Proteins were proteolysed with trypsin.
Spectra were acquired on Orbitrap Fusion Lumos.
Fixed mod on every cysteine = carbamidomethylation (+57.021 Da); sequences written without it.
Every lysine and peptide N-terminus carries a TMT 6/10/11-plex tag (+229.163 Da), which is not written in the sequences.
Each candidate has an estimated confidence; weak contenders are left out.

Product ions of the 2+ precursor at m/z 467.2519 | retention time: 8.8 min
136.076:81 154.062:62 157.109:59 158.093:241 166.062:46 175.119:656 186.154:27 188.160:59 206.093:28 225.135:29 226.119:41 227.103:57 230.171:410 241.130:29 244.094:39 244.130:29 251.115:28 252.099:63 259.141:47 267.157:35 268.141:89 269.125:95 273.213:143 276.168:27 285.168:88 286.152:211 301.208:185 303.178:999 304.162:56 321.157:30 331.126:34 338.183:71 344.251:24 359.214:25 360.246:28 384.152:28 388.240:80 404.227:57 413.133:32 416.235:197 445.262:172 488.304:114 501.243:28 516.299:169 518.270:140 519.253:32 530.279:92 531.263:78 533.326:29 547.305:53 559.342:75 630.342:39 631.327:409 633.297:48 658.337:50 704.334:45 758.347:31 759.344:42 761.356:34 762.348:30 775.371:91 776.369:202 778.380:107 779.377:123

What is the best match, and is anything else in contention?
ASGADQR - almost certain

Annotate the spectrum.
y1 175.12 | y2 303.18 | y6 633.30 | b1 301.21 | b2 388.24 | b3 445.26 | b4 516.30 | b5 631.33 | y1-H2O 157.11 | y1-NH3 158.09 | y2-H2O 285.17 | y2-NH3 286.15 | a1 273.21 | a2 360.25 | a4 488.30 | internal DQ 244.09 | internal SGAD 331.13 | tag ion 230.17